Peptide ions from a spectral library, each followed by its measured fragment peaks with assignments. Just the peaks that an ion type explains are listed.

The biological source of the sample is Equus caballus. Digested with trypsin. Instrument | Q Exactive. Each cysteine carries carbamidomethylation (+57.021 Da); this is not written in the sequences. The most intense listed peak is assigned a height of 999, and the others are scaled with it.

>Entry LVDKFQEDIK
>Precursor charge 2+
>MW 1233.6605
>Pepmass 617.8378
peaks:
130.087[631] y1-NH3
147.113[748] y1
185.165[999] a2
213.160[235] b2
242.187[88] y2-H2O
244.129[349] internal DK
260.197[762] y2
276.135[170] internal FQ
373.136[93] internal QED
375.224[115] y3
391.197[77] internal DKF
405.177[84] internal FQE
504.267[94] y4
520.203[143] internal FQED
585.341[82] b5-H2O
632.325[113] y5
779.393[317] y6
907.490[77] y7
975.473[87] b8
1022.516[281] y8
How sure: 0.99

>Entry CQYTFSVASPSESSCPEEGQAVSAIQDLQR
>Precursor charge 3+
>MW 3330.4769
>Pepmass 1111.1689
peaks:
133.043[283] a1
175.119[342] y1
199.108[151] internal PE-CO
227.103[310] internal PE
289.096[505] b2
303.177[158] y2
356.145[249] internal PEE
401.167[160] internal SPSE
416.263[456] y3
452.161[192] b3
531.289[274] y4
541.226[216] internal PEEGQ
553.210[112] b4
659.348[420] y5
772.432[288] y6
843.470[239] y7
930.501[999] y8
1029.566[333] y9
1100.607[362] y10
1285.683[310] y12
1640.820[321] y15
How sure: 0.99

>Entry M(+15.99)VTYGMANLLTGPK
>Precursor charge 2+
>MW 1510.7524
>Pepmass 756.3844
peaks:
130.087[44] y1-NH3
136.076[206] Imm-Y
147.113[76] y1
155.082[46] internal GP
183.113[276] b2-CH4SO
186.087[18] internal AN
201.124[46] internal VT
219.116[999] a2
226.156[51] y2-H2O
228.135[39] internal NL
237.123[132] internal TY-CO
244.166[172] y2
247.111[525] b2
256.130[68] internal TGP
265.118[53] internal TY
284.161[169] y3-NH3
299.172[31] internal ANL
301.187[209] y3
304.132[38] internal TYG-H2O
322.141[39] internal TYG
330.148[269] b3-H2O
348.159[188] b3
402.235[331] y4
515.318[131] y5
628.403[77] y6
742.446[99] y7
813.482[147] y8
944.520[69] y9
1001.546[277] y10
1164.609[150] y11
1265.657[158] y12
How sure: 0.99

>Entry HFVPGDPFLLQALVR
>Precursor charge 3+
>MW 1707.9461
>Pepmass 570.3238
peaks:
175.119[641] y1
185.092[176] internal DP-CO
199.181[144] internal LL-CO
213.087[163] internal DP
217.134[273] internal PF-CO
227.175[152] internal LL
242.150[180] internal LQ
245.129[202] internal PF
257.140[169] a2
257.161[135] y2-NH3
270.108[312] internal PGD
274.188[211] y2
285.135[839] b2
313.187[267] internal LQA
366.192[809] b3-H2O
384.204[646] b3
387.272[201] y3
458.309[575] y4
514.229[82] internal PGDPF
538.280[129] b5
586.367[937] y5
635.294[143] b6-H2O
653.305[967] b6
699.452[999] y6
750.355[175] b7
812.534[575] y7
897.430[267] b8
How sure: 0.99